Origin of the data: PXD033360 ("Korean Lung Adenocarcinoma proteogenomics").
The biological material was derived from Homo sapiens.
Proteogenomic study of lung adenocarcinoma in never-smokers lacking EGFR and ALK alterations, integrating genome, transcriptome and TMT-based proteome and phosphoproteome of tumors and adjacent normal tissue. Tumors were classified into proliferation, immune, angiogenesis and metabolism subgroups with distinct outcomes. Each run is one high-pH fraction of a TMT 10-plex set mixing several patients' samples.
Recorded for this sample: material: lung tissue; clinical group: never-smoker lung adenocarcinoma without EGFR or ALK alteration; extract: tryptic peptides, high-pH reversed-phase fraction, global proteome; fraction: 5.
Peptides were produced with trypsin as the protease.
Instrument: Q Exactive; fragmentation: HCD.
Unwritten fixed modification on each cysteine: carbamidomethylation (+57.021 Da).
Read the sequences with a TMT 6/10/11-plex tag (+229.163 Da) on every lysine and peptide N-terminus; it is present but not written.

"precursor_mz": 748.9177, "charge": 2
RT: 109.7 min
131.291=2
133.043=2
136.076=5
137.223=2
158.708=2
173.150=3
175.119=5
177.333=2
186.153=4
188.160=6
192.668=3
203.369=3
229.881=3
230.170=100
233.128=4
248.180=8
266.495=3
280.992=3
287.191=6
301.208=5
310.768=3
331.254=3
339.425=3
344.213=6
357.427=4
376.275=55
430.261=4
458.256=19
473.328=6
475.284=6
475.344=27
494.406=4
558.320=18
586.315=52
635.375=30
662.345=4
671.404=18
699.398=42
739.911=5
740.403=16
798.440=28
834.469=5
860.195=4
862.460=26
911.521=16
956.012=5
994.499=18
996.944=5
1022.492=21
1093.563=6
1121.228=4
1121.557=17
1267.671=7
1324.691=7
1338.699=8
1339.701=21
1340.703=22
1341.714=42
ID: GGNQLYCVK - 99%
Error: -1.0 ppm
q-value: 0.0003
Source protein: Complement component C6 (C6, P13671)
Protein positions: 891-899
Species: Homo sapiens
Assigned peaks: Imm-C(cam) at 133.04, Imm-Y at 136.08, cleaved tag at 230.17, b1 at 287.19, b2 at 344.21, y1 at 376.28, a3 at 430.26, b3 at 458.26, y2 at 475.34, a4 at 558.32, b4 at 586.32, y3 at 635.38, a5 at 671.40, b5 at 699.40, p-H2O++ at 739.91, p-NH3++ at 740.40, y4 at 798.44, a6 at 834.47, b6 at 862.46, y5 at 911.52, a7 at 994.50, b7 at 1022.49, a8 at 1093.56, b8 at 1121.56